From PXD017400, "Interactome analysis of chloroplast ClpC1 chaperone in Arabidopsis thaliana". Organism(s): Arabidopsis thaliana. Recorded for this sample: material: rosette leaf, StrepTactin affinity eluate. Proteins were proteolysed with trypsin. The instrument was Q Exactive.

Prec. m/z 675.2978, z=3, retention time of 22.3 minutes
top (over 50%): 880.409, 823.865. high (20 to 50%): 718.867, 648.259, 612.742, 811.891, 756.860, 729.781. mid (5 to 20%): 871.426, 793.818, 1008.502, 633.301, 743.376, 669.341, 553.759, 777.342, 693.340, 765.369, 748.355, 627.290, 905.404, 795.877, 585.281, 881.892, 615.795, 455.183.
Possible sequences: unassigned